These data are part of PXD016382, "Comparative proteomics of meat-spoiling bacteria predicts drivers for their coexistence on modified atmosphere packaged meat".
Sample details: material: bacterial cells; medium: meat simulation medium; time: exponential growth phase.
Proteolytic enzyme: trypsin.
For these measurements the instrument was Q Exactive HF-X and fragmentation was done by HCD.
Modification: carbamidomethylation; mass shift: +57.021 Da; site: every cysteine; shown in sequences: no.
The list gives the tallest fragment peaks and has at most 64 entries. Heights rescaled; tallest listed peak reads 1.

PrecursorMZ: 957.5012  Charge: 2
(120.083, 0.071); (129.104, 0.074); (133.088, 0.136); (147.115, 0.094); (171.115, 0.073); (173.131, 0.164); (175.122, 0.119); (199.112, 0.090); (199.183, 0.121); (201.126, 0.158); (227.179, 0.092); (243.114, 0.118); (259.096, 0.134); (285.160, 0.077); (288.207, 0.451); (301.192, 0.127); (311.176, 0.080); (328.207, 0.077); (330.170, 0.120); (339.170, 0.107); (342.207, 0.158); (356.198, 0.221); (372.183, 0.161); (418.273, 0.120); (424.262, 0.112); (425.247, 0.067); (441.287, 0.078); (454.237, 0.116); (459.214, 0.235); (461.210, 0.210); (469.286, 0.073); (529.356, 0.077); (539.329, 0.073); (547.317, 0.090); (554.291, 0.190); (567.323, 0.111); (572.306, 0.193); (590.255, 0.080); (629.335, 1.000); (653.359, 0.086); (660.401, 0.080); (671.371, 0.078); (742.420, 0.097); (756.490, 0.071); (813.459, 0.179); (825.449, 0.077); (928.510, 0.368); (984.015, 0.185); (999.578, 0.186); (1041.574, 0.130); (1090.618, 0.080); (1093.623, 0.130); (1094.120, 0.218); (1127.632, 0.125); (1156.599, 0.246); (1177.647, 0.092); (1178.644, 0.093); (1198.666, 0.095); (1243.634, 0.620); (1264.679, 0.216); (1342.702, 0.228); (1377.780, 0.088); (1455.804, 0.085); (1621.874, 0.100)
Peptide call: TVEELVSN(deam)LDAIPEDIR
Chance of being right: 0.99
Backbone bonds with an ion: 12 of 16
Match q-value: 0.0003
Residues the ladder does not order: T1-V2, L9-D10, P13-D15
Marked peaks:
m/z 173.131: a(2)
m/z 175.122: y(1)
m/z 201.126: b(2)
m/z 259.096: EE internal
m/z 288.207: y(2)
m/z 330.170: b(3)
m/z 342.207: ELV internal
m/z 372.183: EEL internal
m/z 459.214: b(4)
m/z 554.291: b(5)-H2O
m/z 572.306: b(5)
m/z 629.335: y(5)
m/z 653.359: b(6)-H2O
m/z 671.371: b(6)
m/z 742.420: y(6)
m/z 813.459: y(7)
m/z 1041.574: y(9)
m/z 1156.599: y(10)
m/z 1243.634: y(11)
m/z 1342.702: y(12)